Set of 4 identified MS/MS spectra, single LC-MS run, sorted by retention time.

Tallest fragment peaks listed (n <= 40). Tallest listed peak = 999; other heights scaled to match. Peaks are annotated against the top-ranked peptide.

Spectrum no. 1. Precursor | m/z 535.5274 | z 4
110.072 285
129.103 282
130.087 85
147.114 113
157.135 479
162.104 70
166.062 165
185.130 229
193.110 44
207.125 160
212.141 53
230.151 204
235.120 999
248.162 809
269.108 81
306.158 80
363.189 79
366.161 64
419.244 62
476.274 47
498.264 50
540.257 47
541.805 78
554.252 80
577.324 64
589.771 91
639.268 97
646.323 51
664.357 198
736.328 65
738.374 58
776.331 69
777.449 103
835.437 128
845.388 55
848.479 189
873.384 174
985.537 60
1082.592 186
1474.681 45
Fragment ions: Imm-H (110.072); y1-H2O (129.103); y1-NH3 (130.087); y1 (147.114); a2 (157.135); b2 (185.130); internal PH-CO (207.125); y2-H2O (230.151); internal PH (235.120); y2 (248.162); internal HM (269.108); internal APH (306.158); y3 (363.189); internal PHM (366.161); b4 (419.244); y4 (476.274); y10^2+ (541.805); y5 (577.324); y6 (664.357); b14^2+ (738.374); y8 (848.479); y9 (985.537); y10 (1082.592)
Candidate: LAPHMQNAGHPHALSTLDTK, near certain

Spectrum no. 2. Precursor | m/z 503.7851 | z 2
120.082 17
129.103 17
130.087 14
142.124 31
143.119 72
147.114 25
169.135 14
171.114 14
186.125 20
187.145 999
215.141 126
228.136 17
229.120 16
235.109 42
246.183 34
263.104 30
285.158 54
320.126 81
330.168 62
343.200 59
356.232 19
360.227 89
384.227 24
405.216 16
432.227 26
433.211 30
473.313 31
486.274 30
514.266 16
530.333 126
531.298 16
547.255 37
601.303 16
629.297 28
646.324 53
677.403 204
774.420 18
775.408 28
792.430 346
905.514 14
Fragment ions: Imm-F (120.082); y1-H2O (129.103); y1-NH3 (130.087); internal GL-CO (143.119); y1 (147.114); internal GL (171.114); a2 (187.145); b2 (215.141); internal LN (228.136); internal LD (229.120); internal DF-CO (235.109); y2 (246.183); internal DF (263.104); internal GLN (285.158); internal DFG (320.126); b3 (330.168); y3-NH3 (343.200); y3 (360.227); internal GLNV (384.227); internal FGLN (432.227); internal LDFG (433.211); y4 (473.313); y5 (530.333); y6 (677.403); y7-H2O (774.420); y7-NH3 (775.408); y7 (792.430); y8 (905.514)
Candidate: TLDFGLNVK, near certain

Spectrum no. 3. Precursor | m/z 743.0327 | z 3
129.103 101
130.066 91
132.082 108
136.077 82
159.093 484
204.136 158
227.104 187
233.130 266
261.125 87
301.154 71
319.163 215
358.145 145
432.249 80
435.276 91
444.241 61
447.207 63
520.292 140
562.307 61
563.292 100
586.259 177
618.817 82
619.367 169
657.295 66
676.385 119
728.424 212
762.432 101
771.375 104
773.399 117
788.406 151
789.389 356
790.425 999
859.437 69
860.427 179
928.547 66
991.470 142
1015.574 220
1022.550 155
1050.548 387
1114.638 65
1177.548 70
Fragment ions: y1-H2O (129.103); Imm-Y (136.077); Imm-W (159.093); y2 (204.136); internal PE (227.104); internal PY-CO (233.130); internal PY (261.125); y3-H2O (301.154); y3 (319.163); internal PEM (358.145); y4 (432.249); b8^2+ (444.241); internal PYW (447.207); b4 (520.292); y5 (563.292); internal PEMLN[Deamidated] (586.259); b10^2+ (618.817); b5 (619.367); b6 (676.385); a7 (762.432); y7-H2O (771.375); b7-NH3 (773.399); y7 (789.389); b7 (790.425); y8 (860.427); y9 (991.470); a9 (1022.550); b9 (1050.548); y10 (1177.548)
Candidate: RYTVVGNPYWMAPEMLN[Deamidated]GK, near certain

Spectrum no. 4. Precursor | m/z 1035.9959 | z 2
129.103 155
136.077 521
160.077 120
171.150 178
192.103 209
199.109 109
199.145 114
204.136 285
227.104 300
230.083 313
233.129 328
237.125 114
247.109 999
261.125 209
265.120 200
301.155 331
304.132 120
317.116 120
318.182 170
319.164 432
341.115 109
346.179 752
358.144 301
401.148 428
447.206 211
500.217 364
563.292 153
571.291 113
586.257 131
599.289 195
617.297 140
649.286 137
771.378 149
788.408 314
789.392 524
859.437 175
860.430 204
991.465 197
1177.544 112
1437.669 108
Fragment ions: y1-H2O (129.103); Imm-Y (136.077); internal VV-CO (171.150); internal PE-CO (199.109); internal VV (199.145); y2 (204.136); internal PE (227.104); internal PY-CO (233.129); a2 (237.125); b2-H2O (247.109); internal PY (261.125); b2 (265.120); y3-H2O (301.155); y3 (319.164); b3-H2O (346.179); internal PEM (358.144); internal PYW (447.206); y5 (563.292); internal PEMLN[Deamidated] (586.257); b6-NH3 (617.297); internal PYWMA (649.286); y7-H2O (771.378); y7 (789.392); y8 (860.430); y9 (991.465); y10 (1177.544); y12 (1437.669)
Candidate: YTVVGNPYWMAPEMLN[Deamidated]GK, near certain

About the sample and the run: Sample organism: Homo sapiens. Cleaved with trypsin. Fragment ions were generated by HCD.